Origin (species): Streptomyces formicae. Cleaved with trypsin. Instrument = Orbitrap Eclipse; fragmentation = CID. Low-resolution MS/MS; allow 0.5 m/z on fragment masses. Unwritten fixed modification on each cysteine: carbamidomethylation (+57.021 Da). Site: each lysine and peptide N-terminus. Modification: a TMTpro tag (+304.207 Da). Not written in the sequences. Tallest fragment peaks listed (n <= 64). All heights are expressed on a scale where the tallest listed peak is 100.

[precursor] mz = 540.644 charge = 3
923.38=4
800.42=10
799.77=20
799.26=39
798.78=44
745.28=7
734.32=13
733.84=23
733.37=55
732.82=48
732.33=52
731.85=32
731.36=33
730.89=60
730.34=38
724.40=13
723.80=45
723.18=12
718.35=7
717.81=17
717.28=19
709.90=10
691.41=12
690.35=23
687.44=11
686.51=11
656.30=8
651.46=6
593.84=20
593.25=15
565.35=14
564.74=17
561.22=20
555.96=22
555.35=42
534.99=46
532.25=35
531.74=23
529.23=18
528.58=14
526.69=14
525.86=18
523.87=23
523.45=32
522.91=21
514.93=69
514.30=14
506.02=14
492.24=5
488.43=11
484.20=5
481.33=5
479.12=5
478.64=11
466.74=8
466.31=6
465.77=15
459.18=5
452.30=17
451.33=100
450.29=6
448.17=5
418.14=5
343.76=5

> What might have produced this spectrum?
LREVQPTGPYR
Match confidence: almost certain, 98%

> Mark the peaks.
| m/z | ion |
|---|---|
| 492.24 | y4 |
| 690.35 | y6 |
| 459.18 | y8 2+ |
| 523.87 | y9 2+ |
| 465.77 | b5 2+ |
| 514.30 | b6 2+ |
| 564.74 | b7 2+ |
| 723.80 | b10 2+ |
| 450.29 | y8-H2O 2+ |
| 686.51 | b3-NH3 |
| 555.96 | b7-H2O 2+ |
| 534.99 | precursor-H2O 3+ |
| 691.41 | y6 isotope |

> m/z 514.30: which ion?
m/z 514.30 is b6 2+: the first 6 residues (LREVQP), charge 2+.

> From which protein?
Siderophore biosynthesis non-ribosomal peptide synthetase modules (KY5_3423, A0A291Q9R1), residues 2224 to 2234.

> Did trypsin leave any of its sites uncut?
1, after R2.

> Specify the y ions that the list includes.
y4, y6, y8 and y9.